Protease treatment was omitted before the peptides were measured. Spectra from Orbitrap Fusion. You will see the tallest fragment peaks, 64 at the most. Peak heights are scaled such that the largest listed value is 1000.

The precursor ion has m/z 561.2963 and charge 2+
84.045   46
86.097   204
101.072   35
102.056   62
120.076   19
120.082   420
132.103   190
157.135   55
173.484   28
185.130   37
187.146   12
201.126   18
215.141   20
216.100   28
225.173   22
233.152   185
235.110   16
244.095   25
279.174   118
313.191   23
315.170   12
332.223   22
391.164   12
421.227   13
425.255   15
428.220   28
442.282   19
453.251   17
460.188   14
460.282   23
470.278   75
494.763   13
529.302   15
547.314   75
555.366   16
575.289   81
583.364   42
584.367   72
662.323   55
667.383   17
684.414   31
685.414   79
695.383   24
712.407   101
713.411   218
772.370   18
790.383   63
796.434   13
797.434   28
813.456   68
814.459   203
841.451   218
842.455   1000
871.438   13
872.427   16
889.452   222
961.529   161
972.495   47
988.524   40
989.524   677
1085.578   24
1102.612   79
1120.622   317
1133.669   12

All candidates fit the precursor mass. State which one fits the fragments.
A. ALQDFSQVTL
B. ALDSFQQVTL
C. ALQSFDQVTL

Option A: ALQDFSQVTL.

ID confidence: near certain
Fragment matches:
imm(F): 120.082
b8: 889.452
imm(L/I): 86.097
y1: 132.103
y2: 233.152
b5: 575.289
y5: 547.314
b7: 790.383
a2: 157.135
b6: 662.323
b9-H2O: 972.495
imm(Q-NH3): 84.045
b2: 185.130
imm(Q): 101.072
b4: 428.220
y4: 460.282
b3: 313.191
y3: 332.223
y2-H2O: 215.141
b7-H2O: 772.370
b8-NH3: 872.427
y5-H2O: 529.302
b8-H2O: 871.438
internal SQV: 315.170
internal QDF: 391.164
Likely co-fragmented peptide: RLAELEEFI, 2+, precursor 560.31. Ions: y2 279.174, b4 470.278, b5 583.364, b6 712.407, b7 841.451, b8 988.524